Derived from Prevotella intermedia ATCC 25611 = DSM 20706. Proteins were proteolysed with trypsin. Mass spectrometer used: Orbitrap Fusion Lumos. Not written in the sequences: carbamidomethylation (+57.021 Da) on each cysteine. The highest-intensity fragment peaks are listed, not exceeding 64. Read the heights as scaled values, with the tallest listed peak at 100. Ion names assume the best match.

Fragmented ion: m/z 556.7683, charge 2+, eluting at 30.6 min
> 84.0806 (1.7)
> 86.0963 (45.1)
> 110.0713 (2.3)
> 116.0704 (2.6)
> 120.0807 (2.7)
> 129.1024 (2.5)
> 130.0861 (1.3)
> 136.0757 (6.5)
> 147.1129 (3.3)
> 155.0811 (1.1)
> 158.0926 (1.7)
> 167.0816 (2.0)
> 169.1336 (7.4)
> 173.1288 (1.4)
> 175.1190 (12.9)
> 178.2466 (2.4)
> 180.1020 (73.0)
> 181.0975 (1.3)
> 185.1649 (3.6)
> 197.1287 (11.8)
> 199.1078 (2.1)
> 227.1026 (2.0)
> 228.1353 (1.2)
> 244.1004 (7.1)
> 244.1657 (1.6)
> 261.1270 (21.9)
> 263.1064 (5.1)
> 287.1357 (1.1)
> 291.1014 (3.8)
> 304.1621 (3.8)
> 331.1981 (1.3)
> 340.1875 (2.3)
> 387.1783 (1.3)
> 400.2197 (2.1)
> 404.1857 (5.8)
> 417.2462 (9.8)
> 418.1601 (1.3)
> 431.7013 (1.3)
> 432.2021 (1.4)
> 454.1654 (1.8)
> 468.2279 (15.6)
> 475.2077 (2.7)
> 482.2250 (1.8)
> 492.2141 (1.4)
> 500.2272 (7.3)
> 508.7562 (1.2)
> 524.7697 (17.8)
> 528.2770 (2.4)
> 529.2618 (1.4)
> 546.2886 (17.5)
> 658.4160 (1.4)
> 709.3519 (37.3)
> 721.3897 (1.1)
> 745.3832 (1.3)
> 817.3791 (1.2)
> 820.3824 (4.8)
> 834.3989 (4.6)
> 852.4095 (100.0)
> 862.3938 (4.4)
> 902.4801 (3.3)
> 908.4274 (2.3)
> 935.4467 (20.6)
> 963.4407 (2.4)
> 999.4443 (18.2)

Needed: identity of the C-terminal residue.
Arginine, R.

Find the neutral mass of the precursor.
Computed: 1111.522 Da. Method: (m/z − 1.00728) × 2.

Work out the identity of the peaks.
175.1190 (y1+ +R) | 304.1621 (y2+ +E) | 417.2462 (y3+ +L) | 546.2886 (y4+ +E) | 709.3519 (y5+ +Y) | 852.4095 (y6+ +E(me)) | 999.4443 (y7+ +M(ox)) | 500.2272 (y7++) | 261.1270 (b2+ +IM(ox)) | 404.1857 (b3+ +E(me)) | 158.0926 (y1-NH3+) | 287.1357 (y2-NH3+) | 400.2197 (y3-NH3+) | 528.2770 (y4-H2O+) | 529.2618 (y4-NH3+) | 834.3989 (y6-H2O+) | 935.4467 (y7-CH4SO+) | 468.2279 (y7-CH4SO++) | 197.1287 (b2-CH4SO+) | 340.1875 (b3-CH4SO+) | 524.7697 (parent-CH4SO++) | 263.1064 (int. M(ox)E(me)-CO) | 291.1014 (int. M(ox)E(me)) | 454.1654 (int. M(ox)E(me)Y) | 86.0963 (imm. L/I) | 136.0757 (imm. Y)

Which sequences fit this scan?
IM(ox)E(me)YELER
Reliability: very likely, 90%

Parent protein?
BACON domain-containing protein (CTM50_06550, A0A2D3NCP6), residues 219 to 226 (not unique: other genes encoding it, 7).

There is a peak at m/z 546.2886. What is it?
The signal at m/z 546.2886 is annotated y4+: the last 4 residues (ELER), charge 1+.

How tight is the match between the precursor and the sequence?
Theoretical m/z 556.7683; mass error +0.1 ppm.

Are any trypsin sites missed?
The peptide contains none.